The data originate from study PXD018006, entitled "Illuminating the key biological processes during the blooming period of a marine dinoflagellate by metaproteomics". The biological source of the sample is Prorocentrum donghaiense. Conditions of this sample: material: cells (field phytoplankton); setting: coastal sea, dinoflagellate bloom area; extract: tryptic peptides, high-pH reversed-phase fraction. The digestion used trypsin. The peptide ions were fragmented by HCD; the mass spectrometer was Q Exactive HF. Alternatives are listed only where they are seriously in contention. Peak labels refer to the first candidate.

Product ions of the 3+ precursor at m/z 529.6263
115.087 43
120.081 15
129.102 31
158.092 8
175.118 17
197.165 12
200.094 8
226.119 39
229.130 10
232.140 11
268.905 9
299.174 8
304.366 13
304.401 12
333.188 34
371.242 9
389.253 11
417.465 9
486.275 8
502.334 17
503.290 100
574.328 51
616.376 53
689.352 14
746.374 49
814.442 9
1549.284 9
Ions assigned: {"175.12": "y(1) +R", "232.14": "y(2) +G", "333.19": "y(3) +T", "503.29": "y(5) +GL", "574.33": "y(6) +A", "689.35": "y(7) +D", "746.37": "y(8) +G", "389.25": "b(3) +KFI", "502.33": "b(4) +I", "616.38": "b(6) +GG", "158.09": "y(1)-NH3", "371.24": "b(3)-H2O", "226.12": "int. PQ", "120.08": "Imm-F"}
Assignment: KFIIGGPQGDAGLTGR
Reliability: almost certain
PTMs: none
Formula: C70H115N21O21
Calculated mass: 1585.8576 Da
Precursor error: -0.4 ppm
Explained intensity: 70%
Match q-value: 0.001
Observed mass: 1585.857 Da